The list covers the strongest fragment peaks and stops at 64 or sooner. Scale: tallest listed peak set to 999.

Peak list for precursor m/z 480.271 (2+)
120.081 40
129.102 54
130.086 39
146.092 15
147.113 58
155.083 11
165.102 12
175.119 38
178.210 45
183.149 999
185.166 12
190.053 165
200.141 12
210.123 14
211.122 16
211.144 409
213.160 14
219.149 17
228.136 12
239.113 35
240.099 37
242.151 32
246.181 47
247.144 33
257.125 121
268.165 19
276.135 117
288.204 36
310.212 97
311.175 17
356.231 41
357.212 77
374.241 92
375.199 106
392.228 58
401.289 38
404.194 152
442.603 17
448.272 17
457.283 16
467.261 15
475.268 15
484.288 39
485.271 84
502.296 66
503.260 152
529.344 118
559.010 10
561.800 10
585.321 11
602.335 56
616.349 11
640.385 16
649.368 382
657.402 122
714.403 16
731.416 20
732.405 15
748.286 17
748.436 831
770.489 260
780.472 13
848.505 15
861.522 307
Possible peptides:
#1 (+42.01)-M(+15.99)LQQILR (90%)
Chemical formula: C41H74N12O12S
Calculated mass: 958.5270 Da
Intensity explained: 14%
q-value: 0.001
Measured neutral mass: 958.527 Da
Annotated peaks: 175.119 -> y1, 190.053 -> b1, 288.204 -> y2, 401.289 -> y3, 448.272 -> precursor-CH4SO++, 529.344 -> y4, 640.385 -> y5-NH3, 657.402 -> y5, 770.489 -> y6

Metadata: Organisms in this study: Spodoptera frugiperda and Trichoplusia ni. The digestion used trypsin. Multiply charged fragments may be listed at their singly charged m/z, since the data were charge-deconvoluted.